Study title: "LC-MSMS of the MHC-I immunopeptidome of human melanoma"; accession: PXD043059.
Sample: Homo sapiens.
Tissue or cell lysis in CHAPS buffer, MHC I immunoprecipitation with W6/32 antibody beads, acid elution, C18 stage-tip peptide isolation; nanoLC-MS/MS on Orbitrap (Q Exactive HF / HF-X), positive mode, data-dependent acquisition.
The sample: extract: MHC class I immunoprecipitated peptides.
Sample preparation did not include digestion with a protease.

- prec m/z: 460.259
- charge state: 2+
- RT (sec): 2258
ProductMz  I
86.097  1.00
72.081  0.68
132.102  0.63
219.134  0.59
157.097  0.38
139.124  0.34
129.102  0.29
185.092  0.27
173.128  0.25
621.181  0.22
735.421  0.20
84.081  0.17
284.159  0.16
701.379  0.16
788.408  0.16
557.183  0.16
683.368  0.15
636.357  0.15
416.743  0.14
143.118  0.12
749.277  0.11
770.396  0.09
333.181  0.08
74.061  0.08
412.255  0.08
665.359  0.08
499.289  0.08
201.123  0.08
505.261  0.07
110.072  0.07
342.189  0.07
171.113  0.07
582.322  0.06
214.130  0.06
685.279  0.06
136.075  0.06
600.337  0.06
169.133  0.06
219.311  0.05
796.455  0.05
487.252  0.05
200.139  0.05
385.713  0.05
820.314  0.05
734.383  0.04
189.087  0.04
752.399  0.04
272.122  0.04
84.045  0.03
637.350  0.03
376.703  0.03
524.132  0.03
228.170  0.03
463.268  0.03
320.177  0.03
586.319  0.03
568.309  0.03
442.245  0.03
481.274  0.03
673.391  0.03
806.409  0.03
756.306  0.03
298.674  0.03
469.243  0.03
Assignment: SPVKSTTSI, probability 99%
Modified residues: none; Chemical formula: C39H70N10O15; Intensity explained: 67%; Backbone bonds with an ion: 8 of 8; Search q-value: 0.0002; Protein match: Anillin (ANLN, Q9NQW6); Position in protein: 295-303; Organism: Homo sapiens; Precursor neutral mass: 918.503 Da
Peak assignments:
- 86.097: Imm-L/I
- 72.081: Imm-V
- 132.102: y1
- 219.134: y2
- 157.097: a2
- 185.092: b2
- 735.421: y7
- 84.081: Imm-K-NH3
- 284.159: b3
- 701.379: b7
- 788.408: b8
- 683.368: b7-H2O
- 636.357: y6
- 416.743: y8²⁺
- 770.396: b8-H2O
- 74.061: Imm-T
- 412.255: b4
- 499.289: b5
- 201.123: y2-H2O
- 342.189: b7-H2O²⁺
- 582.322: b6-H2O
- 600.337: b6
- 385.713: b8-H2O²⁺
- 189.087: internal ST
- 228.170: internal VK
- 320.177: y3
- 481.274: b5-H2O
- 673.391: a7